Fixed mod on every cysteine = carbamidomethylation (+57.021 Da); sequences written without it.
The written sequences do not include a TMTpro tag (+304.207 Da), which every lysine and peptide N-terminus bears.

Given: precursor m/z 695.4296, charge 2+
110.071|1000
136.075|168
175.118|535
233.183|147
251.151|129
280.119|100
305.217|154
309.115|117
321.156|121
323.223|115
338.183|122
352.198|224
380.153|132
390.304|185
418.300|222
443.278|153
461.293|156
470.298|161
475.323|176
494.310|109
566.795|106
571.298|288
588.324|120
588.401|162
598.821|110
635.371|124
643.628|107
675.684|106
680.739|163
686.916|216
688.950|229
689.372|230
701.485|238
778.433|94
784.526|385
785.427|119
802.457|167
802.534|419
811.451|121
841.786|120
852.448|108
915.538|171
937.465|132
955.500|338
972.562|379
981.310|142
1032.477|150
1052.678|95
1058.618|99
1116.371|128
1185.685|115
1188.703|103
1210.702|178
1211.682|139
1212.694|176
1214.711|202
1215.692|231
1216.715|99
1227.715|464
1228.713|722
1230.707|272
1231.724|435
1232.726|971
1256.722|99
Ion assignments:
110.07,immonium H
136.08,immonium Y
175.12,y1
251.15,int HL
321.16,y2-NH3
338.18,y2
352.20,int LTH
390.30,a1
418.30,b1
461.29,b6-H2O++
470.30,b6++
475.32,b2
571.30,y4-NH3
588.32,y4
588.40,b3
686.92,precursor-NH3++
689.37,y5
701.49,b4
784.53,b5-H2O
785.43,y6-NH3
802.46,y6
802.53,b5
915.54,y7
972.56,y8
1052.68,b7
Rank 1: LGILTHLYR (99%)
PTMs: only the fixed ones
Chemical formula: C59[13C]7H109N15[15N]2O15
Precursor error: -1.3 ppm
Cleavages seen: 8 of 8
Protein's organism: Homo sapiens
Observed mass: 1388.845 Da

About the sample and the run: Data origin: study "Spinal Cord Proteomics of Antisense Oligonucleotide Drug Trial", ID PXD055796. The biological material was derived from Homo sapiens. The protein sample was treated with trypsin for digestion. Instrument: Orbitrap Astral; fragmentation: HCD.